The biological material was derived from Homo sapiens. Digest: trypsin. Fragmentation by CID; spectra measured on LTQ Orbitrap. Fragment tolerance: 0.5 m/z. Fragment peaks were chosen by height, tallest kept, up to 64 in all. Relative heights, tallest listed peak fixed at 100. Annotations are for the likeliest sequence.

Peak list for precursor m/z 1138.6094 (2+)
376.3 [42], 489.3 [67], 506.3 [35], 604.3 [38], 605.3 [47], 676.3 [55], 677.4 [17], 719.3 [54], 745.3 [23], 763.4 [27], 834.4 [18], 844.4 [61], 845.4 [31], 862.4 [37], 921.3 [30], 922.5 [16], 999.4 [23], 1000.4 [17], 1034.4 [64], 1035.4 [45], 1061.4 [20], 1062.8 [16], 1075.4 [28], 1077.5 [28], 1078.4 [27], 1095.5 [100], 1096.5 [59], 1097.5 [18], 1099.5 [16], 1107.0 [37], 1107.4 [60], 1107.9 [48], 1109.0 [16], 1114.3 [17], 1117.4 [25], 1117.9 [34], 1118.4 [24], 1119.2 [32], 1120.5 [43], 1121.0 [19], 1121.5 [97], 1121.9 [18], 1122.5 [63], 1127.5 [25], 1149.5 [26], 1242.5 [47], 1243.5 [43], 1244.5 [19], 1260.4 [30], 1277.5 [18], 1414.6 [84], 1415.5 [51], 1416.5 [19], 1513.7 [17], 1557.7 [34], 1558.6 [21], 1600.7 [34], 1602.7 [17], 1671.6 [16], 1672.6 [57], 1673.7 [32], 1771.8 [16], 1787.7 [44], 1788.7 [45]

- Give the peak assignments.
  y1 +K[+229.1629] 376.3, y2 +I 489.3, y3 +D 604.3, y4 +D 719.3, y5 +D 834.4, y6 +S 921.3, y7 +L 1034.4, y8 +D 1149.5, y9 +Q 1277.5, y10 +H 1414.6, y11 +V 1513.7, y12 +S 1600.7, y13 +A 1671.6, b2 +[+229.1629]-IY 506.3, b3 +V 605.3, b4 +A 676.3, b5 +S 763.4, b6 +V 862.4, b7 +H 999.4, b8 +Q 1127.5, b9 +D 1242.5, b12 +LSD 1557.7, b13 +D 1672.6, b14 +D 1787.7, b5-H2O 745.3, b6-H2O 844.4, a8 1099.5, b4 13C 677.4, b6-H2O 13C 845.4, y6 13C 922.5, b7 13C 1000.4, y7 13C 1035.4, b9 13C 1243.5, y10 13C 1415.5, b12 13C 1558.6, b13 13C 1673.7, b14 13C 1788.7

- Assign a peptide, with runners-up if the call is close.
  [+229.1629]-IYVASVHQDLSDDDIK[+229.1629]
Assignment confidence: almost certain, 99%
Next best: nothing close